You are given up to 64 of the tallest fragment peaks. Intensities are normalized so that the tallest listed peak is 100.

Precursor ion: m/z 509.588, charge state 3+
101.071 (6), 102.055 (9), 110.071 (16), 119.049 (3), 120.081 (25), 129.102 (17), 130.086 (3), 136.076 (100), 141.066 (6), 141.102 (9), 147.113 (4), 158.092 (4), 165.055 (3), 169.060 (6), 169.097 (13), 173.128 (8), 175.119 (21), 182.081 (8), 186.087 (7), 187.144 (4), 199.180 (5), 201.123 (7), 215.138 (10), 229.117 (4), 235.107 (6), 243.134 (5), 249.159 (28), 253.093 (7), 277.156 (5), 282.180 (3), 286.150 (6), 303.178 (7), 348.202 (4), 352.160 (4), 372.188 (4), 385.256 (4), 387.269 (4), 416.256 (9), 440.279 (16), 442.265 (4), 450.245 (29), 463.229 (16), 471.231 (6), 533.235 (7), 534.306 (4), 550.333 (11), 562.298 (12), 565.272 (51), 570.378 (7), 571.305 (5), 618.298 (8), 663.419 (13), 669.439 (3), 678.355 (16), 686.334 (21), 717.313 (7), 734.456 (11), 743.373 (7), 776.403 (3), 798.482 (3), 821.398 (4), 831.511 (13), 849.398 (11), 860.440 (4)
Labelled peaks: 101.071 imm Q, 102.055 imm E, 120.081 imm F, 136.076 imm Y, 158.092 y1-NH3, 175.119 y1, 201.123 int(LD-CO), 215.138 int(LE-CO), 229.117 int(LD), 243.134 int(LE), 277.156 b5-H2O++, 286.150 y2-NH3, 303.178 y2, 442.265 b4, 450.245 y3, 565.272 y4, 571.305 b5, 678.355 y5, 686.334 b6, 821.398 a7, 849.398 b7
Rank 1: KALEEDYLDFQR (0.99)
Modified residues: none
Calculated mass: 1525.7413 Da
Matched intensity: 51%
Bonds covered: 8 of 11
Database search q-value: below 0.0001
Organism: Drosophila melanogaster
Residues whose order the peaks leave open: K1-E4

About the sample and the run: The sample was taken from Drosophila melanogaster. The digest was prepared with trypsin. Instrument and fragmentation method: Q Exactive, HCD.